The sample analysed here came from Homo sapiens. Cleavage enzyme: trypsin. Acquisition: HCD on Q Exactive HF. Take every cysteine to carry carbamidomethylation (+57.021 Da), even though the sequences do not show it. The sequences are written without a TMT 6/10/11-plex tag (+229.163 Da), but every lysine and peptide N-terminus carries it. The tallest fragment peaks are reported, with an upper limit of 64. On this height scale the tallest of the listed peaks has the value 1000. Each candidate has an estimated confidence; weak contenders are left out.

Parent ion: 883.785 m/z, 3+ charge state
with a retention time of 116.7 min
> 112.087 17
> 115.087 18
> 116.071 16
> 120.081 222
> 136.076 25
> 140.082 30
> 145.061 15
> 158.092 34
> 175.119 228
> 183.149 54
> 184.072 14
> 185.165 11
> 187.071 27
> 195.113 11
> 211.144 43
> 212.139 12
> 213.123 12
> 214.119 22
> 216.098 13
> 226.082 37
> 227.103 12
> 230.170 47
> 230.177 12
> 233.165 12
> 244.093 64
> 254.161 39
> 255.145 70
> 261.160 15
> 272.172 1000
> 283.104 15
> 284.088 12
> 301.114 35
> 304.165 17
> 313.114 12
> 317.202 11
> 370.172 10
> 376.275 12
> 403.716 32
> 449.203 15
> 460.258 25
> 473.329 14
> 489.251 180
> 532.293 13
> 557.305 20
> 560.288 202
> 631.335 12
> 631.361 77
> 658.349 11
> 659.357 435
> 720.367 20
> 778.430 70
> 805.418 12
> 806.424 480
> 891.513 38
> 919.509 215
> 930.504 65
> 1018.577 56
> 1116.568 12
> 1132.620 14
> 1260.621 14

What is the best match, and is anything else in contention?
SGDAVFLVNEGAGSGEPLYGLDPR (99%)

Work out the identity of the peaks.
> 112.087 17 [R-NH3 immonium]
> 115.087 18 [n/a]
> 116.071 16 [n/a]
> 120.081 222 [F immonium]
> 136.076 25 [Y immonium]
> 140.082 30 [n/a]
> 145.061 15 [GS internal]
> 158.092 34 [y1-NH3]
> 175.119 228 [y1]
> 183.149 54 [PL-CO internal]
> 184.072 14 [n/a]
> 185.165 11 [n/a]
> 187.071 27 [DA internal]
> 195.113 11 [n/a]
> 211.144 43 [PL internal]
> 212.139 12 [n/a]
> 213.123 12 [n/a]
> 214.119 22 [VN internal]
> 216.098 13 [AGS internal]
> 226.082 37 [NE-H2O internal]
> 227.103 12 [EP internal]
> 230.170 47 [whole tag]
> 230.177 12 [n/a]
> 233.165 12 [FL-CO internal]
> 244.093 64 [NE internal]
> 254.161 39 [y2-H2O]
> 255.145 70 [y2-NH3]
> 261.160 15 [FL internal]
> 272.172 1000 [y2]
> 283.104 15 [NEG-H2O internal]
> 284.088 12 [n/a]
> 301.114 35 [NEG internal]
> 304.165 17 [n/a]
> 313.114 12 [n/a]
> 317.202 11 [b1]
> 370.172 10 [y3-NH3]
> 376.275 12 [n/a]
> 403.716 32 [n/a]
> 449.203 15 [YGLD internal]
> 460.258 25 [n/a]
> 473.329 14 [n/a]
> 489.251 180 [b3]
> 532.293 13 [a4]
> 557.305 20 [y5]
> 560.288 202 [b4]
> 631.335 12 [n/a]
> 631.361 77 [a5]
> 658.349 11 [n/a]
> 659.357 435 [b5]
> 720.367 20 [y6]
> 778.430 70 [a6]
> 805.418 12 [n/a]
> 806.424 480 [b6]
> 891.513 38 [a7]
> 919.509 215 [b7]
> 930.504 65 [y8]
> 1018.577 56 [b8]
> 1116.568 12 [y10]
> 1132.620 14 [b9]
> 1260.621 14 [y12]

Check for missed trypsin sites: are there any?
No missed cleavages.

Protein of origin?
4-hydroxyphenylpyruvate dioxygenase-like protein (HPDL, Q96IR7), residues 49 to 72.